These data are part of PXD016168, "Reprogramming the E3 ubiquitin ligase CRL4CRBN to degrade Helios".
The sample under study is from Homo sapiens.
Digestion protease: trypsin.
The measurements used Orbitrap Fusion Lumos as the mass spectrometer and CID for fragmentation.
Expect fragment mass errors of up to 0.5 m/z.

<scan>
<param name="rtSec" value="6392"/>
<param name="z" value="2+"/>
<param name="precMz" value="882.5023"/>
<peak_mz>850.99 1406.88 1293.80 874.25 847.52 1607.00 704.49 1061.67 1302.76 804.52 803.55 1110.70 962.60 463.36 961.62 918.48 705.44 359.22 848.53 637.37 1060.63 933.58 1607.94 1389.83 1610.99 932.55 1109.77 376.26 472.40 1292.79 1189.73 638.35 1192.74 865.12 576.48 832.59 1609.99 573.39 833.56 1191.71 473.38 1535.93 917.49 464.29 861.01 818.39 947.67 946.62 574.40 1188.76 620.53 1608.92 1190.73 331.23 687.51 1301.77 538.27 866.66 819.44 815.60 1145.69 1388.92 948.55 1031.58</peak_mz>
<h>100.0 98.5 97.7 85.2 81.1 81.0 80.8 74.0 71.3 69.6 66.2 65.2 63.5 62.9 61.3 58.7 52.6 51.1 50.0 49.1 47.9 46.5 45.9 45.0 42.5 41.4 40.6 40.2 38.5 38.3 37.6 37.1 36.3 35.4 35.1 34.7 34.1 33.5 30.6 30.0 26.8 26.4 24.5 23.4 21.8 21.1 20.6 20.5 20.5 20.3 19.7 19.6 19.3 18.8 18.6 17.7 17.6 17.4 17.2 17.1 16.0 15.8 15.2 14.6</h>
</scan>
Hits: {"[TMT6plex]-EITMVEQQISK[TMT6plex]": "very strong"}
Mods: a TMT 6/10/11-plex tag on the N-terminus and a TMT 6/10/11-plex tag on K11
Molecular formula: C71[13C]8H136N16[15N]2O24S
Precursor mass error: -0.2 ppm
Source protein: Nuclear receptor corepressor 2 (NCOR2, Q9Y618)
Location: 182-192
Taxon: Homo sapiens
Observed mass: 1762.990 Da
Assigned peaks:
331.23: a1
359.22: b1
376.26: y1
463.36: y2
464.29: y2 M+1
472.40: b2
573.39: b3
576.48: y3
687.51: y4-NH3
704.49: y4 or b4
803.55: b5
815.60: y5-NH3
832.59: y5
932.55: b6
961.62: y6
1060.63: y7
1188.76: b8
1191.71: y8
1292.79: y9
1301.77: b9
1388.92: b10 or y10-NH3